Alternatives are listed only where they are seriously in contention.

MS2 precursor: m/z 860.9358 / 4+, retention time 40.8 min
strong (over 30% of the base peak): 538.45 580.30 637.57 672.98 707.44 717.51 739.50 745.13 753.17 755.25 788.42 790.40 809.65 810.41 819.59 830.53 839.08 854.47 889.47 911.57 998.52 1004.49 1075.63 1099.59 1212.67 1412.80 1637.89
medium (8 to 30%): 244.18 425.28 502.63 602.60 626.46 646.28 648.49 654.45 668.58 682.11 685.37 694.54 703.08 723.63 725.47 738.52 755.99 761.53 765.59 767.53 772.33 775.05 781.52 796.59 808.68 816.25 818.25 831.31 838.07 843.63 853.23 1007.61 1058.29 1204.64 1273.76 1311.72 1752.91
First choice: LHDDVPIVDAESAAAAIDPGATVLTSGFGSVGYPK
Match confidence: high, 99%
Elemental formula: C153H238N38O52
Theoretical neutral mass: 3439.7147 Da
Precursor mass error: -0.2 ppm
Explained intensity: 48%
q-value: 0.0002
Precursor neutral mass: 3439.714 Da
Order taken from the database: L1-V5, P6-I7, D9-A10, P19-A21, G29-Y33, P34-K35
Marked peaks: y2 at 244.18; b10^2 at 538.45; b5 at 580.30; b12^2 at 646.28; b13^2 at 682.11; y7 at 707.44; b14^2 at 717.51; b15^2 at 753.17; b16^2 at 788.42; b7 at 790.40; y17^2 at 819.59; y8 at 854.47; b8 at 889.47; y9 at 911.57; y10 at 998.52; b9 or y21^2 at 1004.49; y23^2 or b10 at 1075.63; y11 at 1099.59; b11 at 1204.64; y12 at 1212.67; y13 at 1311.72; y14 at 1412.80; y17 at 1637.89; y18 at 1752.91

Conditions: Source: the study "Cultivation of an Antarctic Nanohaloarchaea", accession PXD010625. Conditions of this sample: run type: fraction series; organism: Candidatus Nanohaloarchaeum antarcticus with Halorubrum lacusprofundi (enrichment co-culture); material: cells (whole cell protein extract); extract: SDS-PAGE gel slice, in-gel trypsin digest; fraction: gel slice 52-95 kDa. Peptides were generated by digestion with trypsin. Source instrument: Orbitrap Fusion Lumos. Low-resolution MS/MS; allow 0.5 m/z on fragment masses.